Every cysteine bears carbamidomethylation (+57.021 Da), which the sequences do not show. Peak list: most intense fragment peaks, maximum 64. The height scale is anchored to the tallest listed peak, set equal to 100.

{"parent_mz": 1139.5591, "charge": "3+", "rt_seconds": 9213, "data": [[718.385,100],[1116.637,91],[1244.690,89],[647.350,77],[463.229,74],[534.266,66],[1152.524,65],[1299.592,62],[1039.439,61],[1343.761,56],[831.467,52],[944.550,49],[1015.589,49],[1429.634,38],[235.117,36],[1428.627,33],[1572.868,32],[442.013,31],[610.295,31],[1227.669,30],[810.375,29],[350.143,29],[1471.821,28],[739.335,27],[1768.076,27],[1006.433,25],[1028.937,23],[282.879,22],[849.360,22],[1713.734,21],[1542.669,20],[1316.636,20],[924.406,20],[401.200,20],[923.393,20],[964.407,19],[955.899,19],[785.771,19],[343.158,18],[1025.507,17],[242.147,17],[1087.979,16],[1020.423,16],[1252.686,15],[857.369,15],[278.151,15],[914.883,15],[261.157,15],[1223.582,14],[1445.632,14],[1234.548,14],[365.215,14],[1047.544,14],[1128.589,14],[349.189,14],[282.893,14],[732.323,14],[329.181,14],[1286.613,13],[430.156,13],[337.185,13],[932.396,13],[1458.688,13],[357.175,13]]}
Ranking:
- PHDIFEANDLFENGNMTQVQTALLALANMAK [near certain]
Chemical formula: C149H234N40O48S2 | Calculated mass: 3415.6541 Da | Protein match: Calponin (cnn2, A0A671UK19) | Neutral mass: 3415.655 Da
Labelled peaks:
718.385 → y(7)
1116.637 → y(11)
1244.690 → y(12)
647.350 → y(6)
463.229 → b(4)
534.266 → y(5)
1152.524 → b(10)
1299.592 → b(11)
1039.439 → b(9)
1343.761 → y(13)
831.467 → y(8)
944.550 → y(9)
1015.589 → y(10)
1429.634 → b(12) isotope
235.117 → b(2)
1428.627 → b(12)
1572.868 → y(15)
610.295 → b(5)
1227.669 → y(12)-NH3
810.375 → b(7)
350.143 → b(3)
1471.821 → y(14)
739.335 → b(6)
1028.937 → b(18)-NH3++
1713.734 → b(15)
1542.669 → b(13)
924.406 → b(8)
964.407 → b(17)-H2O++
343.158 → NDL internal
857.369 → b(15)++
261.157 → IF internal
349.189 → y(3)
329.181 → TQV internal
430.156 → EAND internal

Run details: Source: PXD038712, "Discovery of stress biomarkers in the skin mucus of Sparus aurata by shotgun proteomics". The sample analysed here came from Sparus aurata. Sample conditions: material: skin mucus; treatment: hypoxia. The protease here was trypsin. Note that the instrument was Q Exactive.